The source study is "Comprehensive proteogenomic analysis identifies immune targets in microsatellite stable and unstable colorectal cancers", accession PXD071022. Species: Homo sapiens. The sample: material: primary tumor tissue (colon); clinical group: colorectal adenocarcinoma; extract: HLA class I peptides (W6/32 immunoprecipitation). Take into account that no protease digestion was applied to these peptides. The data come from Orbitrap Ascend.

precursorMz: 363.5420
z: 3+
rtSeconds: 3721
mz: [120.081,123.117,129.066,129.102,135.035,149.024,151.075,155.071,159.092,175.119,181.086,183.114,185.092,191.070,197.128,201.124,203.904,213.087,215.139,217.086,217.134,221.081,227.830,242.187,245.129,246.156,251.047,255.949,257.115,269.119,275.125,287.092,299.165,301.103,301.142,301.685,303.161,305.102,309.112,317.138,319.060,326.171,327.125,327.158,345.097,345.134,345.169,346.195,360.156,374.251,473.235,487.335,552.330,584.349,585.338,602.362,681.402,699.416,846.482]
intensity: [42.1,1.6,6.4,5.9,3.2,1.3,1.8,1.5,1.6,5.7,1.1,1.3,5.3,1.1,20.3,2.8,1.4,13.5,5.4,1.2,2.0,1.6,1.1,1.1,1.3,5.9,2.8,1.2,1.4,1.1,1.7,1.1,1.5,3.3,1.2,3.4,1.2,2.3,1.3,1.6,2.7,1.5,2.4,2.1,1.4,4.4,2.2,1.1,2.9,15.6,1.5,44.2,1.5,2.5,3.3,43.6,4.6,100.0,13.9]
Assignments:
120.081  immonium F
175.119  y1
185.092  internal-PD-CO
213.087  internal-PD
215.139  a2
217.134  internal-FP-CO
242.187  internal-IK
245.129  internal-FP
246.156  y2
301.685  y5++
326.171  internal-PDI
360.156  internal-FPD
374.251  y3
487.335  y4
584.349  y5-H2O
585.338  y5-NH3
602.362  y5
681.402  y6-H2O
699.416  y6
846.482  y7
Interpretation: EIFPDIKAR
ID confidence: 99%
Modified residues: none; Formula: C50H81N13O14; Mass error: +1.4 ppm; Backbone bonds with an ion: 7 of 8; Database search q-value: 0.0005; Protein: DNA-binding protein RFX5 (RFX5, P48382); Measured neutral mass: 1087.604 Da; Order not fixed by the main ion series: E1-I2